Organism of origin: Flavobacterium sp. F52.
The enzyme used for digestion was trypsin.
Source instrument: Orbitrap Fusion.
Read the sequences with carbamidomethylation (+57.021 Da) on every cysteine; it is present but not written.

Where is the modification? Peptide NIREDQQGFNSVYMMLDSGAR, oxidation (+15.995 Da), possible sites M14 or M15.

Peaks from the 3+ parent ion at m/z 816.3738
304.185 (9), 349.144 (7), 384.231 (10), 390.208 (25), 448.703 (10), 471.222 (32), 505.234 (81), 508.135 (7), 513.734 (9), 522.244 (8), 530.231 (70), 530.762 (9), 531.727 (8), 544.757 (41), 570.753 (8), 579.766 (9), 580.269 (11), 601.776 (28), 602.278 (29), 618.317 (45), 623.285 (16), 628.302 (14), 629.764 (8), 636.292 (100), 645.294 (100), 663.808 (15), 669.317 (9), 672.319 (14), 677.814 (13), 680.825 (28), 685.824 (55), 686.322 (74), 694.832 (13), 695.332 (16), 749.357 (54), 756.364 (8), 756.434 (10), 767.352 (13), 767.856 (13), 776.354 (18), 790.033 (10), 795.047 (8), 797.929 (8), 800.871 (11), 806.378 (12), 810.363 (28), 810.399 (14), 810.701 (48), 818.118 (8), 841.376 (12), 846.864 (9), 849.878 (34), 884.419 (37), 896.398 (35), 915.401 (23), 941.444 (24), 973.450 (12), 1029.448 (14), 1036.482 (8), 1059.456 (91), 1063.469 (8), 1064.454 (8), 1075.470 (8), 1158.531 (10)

y7 at 749.357 and b14++ at 849.878 will fit M14 but will not fit M15. Modified at M14: NIREDQQGFNSVYM(ox)MLDSGAR.

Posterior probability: 99%
Fragment ions: 636.292 = b11-H2O++ | 645.294 = b11++ | 1059.456 = y9 | 505.234 = y5 | 686.322 = b12-NH3++ | 530.231 = y9++ | 685.824 = b12-H2O++ | 749.357 = y7 | 810.701 = precursor-NH3+++ | 618.317 = y6 | 544.757 = b9++ | 884.419 = b7 | 896.398 = y8 | 849.878 = b14++ | 471.222 = b8++ | 602.278 = b10++ 13C | 810.363 = precursor-H2O+++ | 601.776 = b10++ | 390.208 = y4 | 941.444 = b8 | 915.401 = b15++ | 776.354 = b13++ | 695.332 = b12++ 13C | 623.285 = y11++ | 628.302 = b5 | 1029.448 = b17++ | 767.856 = b13-NH3++ | 767.352 = b13-H2O++ | 694.832 = b12++ | 841.376 = b14-NH3++ | 580.269 = y10++ 13C | 384.231 = b3 | 448.703 = y8++ | 1158.531 = y10 | 579.766 = y10++ | 1064.454 = b18-NH3++ | 756.364 = b6 | 570.753 = y10-H2O++